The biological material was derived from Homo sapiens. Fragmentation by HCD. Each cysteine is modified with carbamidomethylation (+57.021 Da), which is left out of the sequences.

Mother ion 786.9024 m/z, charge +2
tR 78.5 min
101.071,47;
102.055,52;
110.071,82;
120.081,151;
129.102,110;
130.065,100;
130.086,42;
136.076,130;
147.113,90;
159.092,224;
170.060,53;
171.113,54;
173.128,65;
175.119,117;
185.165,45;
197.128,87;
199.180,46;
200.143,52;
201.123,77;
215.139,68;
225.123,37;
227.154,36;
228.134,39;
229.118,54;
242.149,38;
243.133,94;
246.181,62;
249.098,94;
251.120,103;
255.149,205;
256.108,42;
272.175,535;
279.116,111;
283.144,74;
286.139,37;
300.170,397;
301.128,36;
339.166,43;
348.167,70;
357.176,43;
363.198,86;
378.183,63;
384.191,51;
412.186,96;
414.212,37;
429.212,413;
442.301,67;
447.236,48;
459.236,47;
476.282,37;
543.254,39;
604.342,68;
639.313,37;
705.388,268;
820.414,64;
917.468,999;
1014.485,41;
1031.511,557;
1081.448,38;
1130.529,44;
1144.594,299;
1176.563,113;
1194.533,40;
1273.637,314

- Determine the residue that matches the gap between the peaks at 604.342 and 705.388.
  Here the gap is 101.046, a match for threonine (T) with its residue mass of 101.048.

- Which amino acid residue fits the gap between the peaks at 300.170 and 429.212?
  Gap 129.042: glutamate (E), residue mass 129.043.

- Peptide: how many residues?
  The peptide is 14 residues long.

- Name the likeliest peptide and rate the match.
  WLEINPDTGAISTR
ID confidence: 99%

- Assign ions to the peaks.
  {"immonium E": 102.055, "immonium W": 159.092, "internal-IS-CO": 173.128, "y1": 175.119, "internal-IS": 201.123, "internal-LE-CO": 215.139, "internal-LE-H2O": 225.123, "internal-IN": 228.134, "internal-GAI": 242.149, "internal-LE": 243.133, "a2": 272.175, "b2": 300.170, "internal-EIN-H2O": 339.166, "internal-EIN": 357.176, "y3": 363.198, "b3": 429.212, "y9^2+": 459.236, "y4": 476.282, "y6": 604.342, "b5-NH3": 639.313, "y7": 705.388, "y8": 820.414, "y9": 917.468, "y10-NH3": 1014.485, "y10": 1031.511, "y11": 1144.594, "y12": 1273.637}

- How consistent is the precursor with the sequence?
  Theoretical m/z = 786.9045, thus error = -2.6 ppm.

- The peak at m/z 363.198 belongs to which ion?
  Ion y3 is the peak at m/z 363.198: the last 3 residues (STR), charge 1+.

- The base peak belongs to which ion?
  Identity of m/z 917.468: y9 - the last 9 residues (PDTGAISTR), charge 1+.